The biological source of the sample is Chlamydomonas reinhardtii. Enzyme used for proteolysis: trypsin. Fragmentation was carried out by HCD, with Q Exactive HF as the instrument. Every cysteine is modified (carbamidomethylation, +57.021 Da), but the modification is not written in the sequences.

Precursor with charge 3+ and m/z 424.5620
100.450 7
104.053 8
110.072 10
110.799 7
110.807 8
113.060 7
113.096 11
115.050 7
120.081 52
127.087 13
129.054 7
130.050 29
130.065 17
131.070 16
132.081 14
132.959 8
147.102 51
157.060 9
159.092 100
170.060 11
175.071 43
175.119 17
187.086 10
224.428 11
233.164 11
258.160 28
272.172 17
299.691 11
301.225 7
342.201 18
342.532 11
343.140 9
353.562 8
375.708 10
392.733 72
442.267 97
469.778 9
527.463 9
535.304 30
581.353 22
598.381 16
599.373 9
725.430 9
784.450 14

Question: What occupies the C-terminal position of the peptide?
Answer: Arginine, written R.

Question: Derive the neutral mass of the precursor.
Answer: Evaluating 3 × (m/z − 1.00728) gives 1270.664 Da.

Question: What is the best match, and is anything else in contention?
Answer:
1) DSWVWAVRPR (99%)

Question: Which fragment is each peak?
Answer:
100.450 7 n/a
104.053 8 n/a
110.072 10 n/a
110.799 7 n/a
110.807 8 n/a
113.060 7 n/a
113.096 11 n/a
115.050 7 n/a
120.081 52 n/a
127.087 13 n/a
129.054 7 n/a
130.050 29 n/a
130.065 17 n/a
131.070 16 n/a
132.081 14 n/a
132.959 8 n/a
147.102 51 n/a
157.060 9 n/a
159.092 100 imm W
170.060 11 n/a
175.071 43 a2+
175.119 17 y1+
187.086 10 n/a
224.428 11 n/a
233.164 11 n/a
258.160 28 n/a
272.172 17 y2+
299.691 11 y5++
301.225 7 n/a
342.201 18 n/a
342.532 11 n/a
343.140 9 n/a
353.562 8 n/a
375.708 10 n/a
392.733 72 y6++
442.267 97 y7++
469.778 9 n/a
527.463 9 n/a
535.304 30 y8++
581.353 22 y5-NH3+
598.381 16 y5+
599.373 9 n/a
725.430 9 n/a
784.450 14 y6+

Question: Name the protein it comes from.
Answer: Intraflagellar transport protein 122 homolog (IFT122, H9CTG6), residues 262 to 271.

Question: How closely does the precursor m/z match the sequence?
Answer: Calculation gives m/z 424.5596, hence an error of +5.6 ppm.

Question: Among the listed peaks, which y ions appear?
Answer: y1, y2, y5, y6, y7 and y8.